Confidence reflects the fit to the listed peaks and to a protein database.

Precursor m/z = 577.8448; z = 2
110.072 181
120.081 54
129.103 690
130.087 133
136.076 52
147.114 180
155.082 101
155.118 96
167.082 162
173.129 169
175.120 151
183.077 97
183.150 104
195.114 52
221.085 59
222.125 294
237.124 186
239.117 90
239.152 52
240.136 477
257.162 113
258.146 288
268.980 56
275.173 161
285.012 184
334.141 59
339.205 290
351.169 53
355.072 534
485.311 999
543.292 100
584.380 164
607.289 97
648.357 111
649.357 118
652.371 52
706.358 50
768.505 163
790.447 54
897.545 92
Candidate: EKEALVPIQK
ID confidence: 99%
Other candidates: nothing close
Modifications: none
Molecular formula: C52H91N13O16
Calculated mass: 1153.6707 Da
Error: +3.8 ppm
Explained intensity: 53%
Bonds covered: 6 of 9
Protein's organism: Homo sapiens
Stretches of unproven order: E1-K2, A4-L5, P7-I8
Fragment annotation:
- y1-H2O, 129.103
- y1-NH3, 130.087
- y1, 147.114
- b2-H2O, 240.136
- y2-H2O, 257.162
- b2, 258.146
- y2, 275.173
- internal-PIQ, 339.205
- y4, 485.311
- y5, 584.380
- b6-H2O, 652.371
- y7, 768.505
- y8, 897.545

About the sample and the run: Species: Homo sapiens. The fragments were produced by HCD.